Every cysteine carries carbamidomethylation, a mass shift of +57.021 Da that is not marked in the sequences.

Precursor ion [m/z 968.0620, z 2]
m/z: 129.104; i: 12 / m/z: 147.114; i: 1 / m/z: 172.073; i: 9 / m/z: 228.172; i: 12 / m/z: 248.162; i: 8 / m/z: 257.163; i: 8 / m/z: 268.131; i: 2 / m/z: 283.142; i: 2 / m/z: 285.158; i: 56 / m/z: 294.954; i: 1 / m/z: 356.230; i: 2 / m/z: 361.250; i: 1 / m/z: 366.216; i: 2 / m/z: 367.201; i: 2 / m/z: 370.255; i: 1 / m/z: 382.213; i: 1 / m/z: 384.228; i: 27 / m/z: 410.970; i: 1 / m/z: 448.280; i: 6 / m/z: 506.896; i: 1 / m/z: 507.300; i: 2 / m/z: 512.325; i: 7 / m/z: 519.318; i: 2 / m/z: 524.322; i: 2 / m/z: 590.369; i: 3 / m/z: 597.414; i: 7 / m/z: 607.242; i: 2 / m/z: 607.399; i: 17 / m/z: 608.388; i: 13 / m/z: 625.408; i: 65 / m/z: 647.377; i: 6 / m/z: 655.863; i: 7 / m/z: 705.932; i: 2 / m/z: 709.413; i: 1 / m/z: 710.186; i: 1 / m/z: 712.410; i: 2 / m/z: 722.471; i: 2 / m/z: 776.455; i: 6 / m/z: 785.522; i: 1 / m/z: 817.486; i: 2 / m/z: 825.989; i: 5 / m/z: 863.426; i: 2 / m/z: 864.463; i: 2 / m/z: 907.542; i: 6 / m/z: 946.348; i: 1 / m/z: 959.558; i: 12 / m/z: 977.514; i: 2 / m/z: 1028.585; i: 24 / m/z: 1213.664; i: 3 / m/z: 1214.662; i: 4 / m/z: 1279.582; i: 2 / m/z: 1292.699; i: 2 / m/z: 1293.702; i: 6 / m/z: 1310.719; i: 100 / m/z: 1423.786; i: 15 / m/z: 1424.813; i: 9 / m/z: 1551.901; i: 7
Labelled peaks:
1310.719 y14
625.408 b6
285.158 b3
384.228 b4
1028.585 y11
607.399 b6-H2O
608.388 b6-NH3
129.104 y1-H2O
228.172 VK internal
959.558 parent-NH3^2
172.073 b2
248.162 y2
257.163 a3
597.414 a6
512.325 b5
655.863 y14^2
1551.901 y16
1293.702 y14-NH3
776.455 y16^2
907.542 b9
647.377 y7
448.280 y4
825.989 y17^2
1213.664 y13
817.486 y9
1292.699 y14-H2O
367.201 b4-NH3
356.230 a4
283.142 PGQ internal
268.131 b3-NH3
366.216 b4-H2O
519.318 y5
712.410 y15^2
382.213 PNGL internal
147.114 y1
361.250 y3
Leading candidate: NGLVKLPGQPNGLGAASITK, 0.99
Formula: C85H147N25O26
Calculated monoisotopic mass: 1934.0949 Da
Explained intensity: 89%
Backbone bonds with an ion: 14 of 19
Organism: Homo sapiens
Neutral mass: 1934.109 Da
Residues whose order the peaks leave open: N1-G2, G8-Q9, P10-N11, G12-L13, G14-A15

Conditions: Organism: Homo sapiens. Protease used: trypsin. Fragmentation used: HCD.